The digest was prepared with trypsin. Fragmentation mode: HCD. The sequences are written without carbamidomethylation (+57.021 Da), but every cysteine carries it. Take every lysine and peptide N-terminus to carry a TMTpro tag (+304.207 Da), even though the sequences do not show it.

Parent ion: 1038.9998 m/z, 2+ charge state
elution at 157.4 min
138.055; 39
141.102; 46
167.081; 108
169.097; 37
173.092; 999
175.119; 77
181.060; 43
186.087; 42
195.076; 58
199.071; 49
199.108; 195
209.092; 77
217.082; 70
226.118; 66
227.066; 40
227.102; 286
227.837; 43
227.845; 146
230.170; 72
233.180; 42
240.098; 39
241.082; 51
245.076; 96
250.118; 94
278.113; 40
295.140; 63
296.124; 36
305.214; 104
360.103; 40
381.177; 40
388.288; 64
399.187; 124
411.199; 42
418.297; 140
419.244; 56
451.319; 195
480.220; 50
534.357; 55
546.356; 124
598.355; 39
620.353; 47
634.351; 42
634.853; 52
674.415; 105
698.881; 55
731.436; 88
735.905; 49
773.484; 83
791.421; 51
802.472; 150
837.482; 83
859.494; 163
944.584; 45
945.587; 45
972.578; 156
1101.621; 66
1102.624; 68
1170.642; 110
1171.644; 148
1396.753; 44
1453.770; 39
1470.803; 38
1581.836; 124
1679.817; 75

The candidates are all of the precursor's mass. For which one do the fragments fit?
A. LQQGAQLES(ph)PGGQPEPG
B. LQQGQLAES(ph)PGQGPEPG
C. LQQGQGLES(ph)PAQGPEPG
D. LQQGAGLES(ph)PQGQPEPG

Which one? D, LQQGAGLES(ph)PQGQPEPG. b and y ions matched in the spectrum: 7 for A, 8 for B, 7 for C and 10 for D.

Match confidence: secure, 99%
Ions assigned: 173.09 (y2); 186.09 (int. GAG); 305.21 (tag ion); 381.18 (y4-H2O); 399.19 (y4); 411.20 (int. PQGQ); 418.30 (b1); 546.36 (b2); 674.42 (b3); 731.44 (b4); 802.47 (b5); 859.49 (b6); 944.58 (a7); 945.59 (a7 M+1); 972.58 (b7); 1101.62 (b8); 1102.62 (b8 M+1); 1170.64 (b9-H3PO4); 1171.64 (b9-H3PO4 M+1)